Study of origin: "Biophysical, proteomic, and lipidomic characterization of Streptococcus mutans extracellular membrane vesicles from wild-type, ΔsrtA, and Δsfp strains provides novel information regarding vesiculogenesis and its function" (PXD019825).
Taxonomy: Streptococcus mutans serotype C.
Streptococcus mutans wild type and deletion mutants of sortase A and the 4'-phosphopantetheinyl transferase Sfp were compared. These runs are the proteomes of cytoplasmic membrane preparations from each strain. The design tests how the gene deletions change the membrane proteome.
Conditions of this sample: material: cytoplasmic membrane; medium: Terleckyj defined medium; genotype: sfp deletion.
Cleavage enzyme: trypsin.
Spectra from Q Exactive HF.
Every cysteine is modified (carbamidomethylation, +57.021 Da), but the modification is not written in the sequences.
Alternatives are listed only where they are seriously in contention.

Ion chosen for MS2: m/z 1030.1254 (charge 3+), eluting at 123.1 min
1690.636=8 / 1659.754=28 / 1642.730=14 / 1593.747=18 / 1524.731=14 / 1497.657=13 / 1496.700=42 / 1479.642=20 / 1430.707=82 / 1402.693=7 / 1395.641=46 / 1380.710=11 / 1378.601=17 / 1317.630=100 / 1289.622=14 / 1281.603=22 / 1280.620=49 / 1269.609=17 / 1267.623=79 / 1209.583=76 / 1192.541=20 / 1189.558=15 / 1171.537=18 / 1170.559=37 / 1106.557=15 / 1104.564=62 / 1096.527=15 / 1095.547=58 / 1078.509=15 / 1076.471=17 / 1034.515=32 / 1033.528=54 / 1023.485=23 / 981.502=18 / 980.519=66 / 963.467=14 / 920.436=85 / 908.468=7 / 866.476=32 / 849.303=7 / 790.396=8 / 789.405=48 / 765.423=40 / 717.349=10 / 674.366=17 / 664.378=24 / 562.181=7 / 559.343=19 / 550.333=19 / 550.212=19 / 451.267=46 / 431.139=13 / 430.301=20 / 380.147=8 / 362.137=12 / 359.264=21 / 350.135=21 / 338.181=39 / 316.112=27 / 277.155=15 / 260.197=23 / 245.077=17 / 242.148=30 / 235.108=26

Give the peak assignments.
* 235.11 = b2
* 260.20 = y2
* 316.11 = internal DEA
* 350.14 = b3
* 359.26 = y3
* 430.30 = y4
* 431.14 = internal DDEA
* 550.21 = b5
* 559.34 = y5
* 674.37 = y6
* 789.41 = y7
* 920.44 = y8
* 963.47 = y18^2
* 1033.53 = y9
* 1104.56 = y10
* 1267.62 = y11
* 1380.71 = y12
* 1690.64 = b16-18

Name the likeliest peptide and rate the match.
SFDEASTM(ox)YDSLNSGSIYALMDDEAVLK
ID confidence: high
Likely interfering peptide: LQMDLLGHDFFIYTDANDNTTNVLYR/3 at m/z 1030.49, with b2 242.15, y2 338.18, y3 451.27, y4 550.33, y5 664.38, y6 765.42, y7 866.48, b8 908.47, y8 980.52, b9 1023.49, y9 1095.55, b10 1170.56, y10 1209.58, y11 1280.62, b11 1317.63, y12 1395.64, b12 1430.71, y13 1496.70, y14 1659.75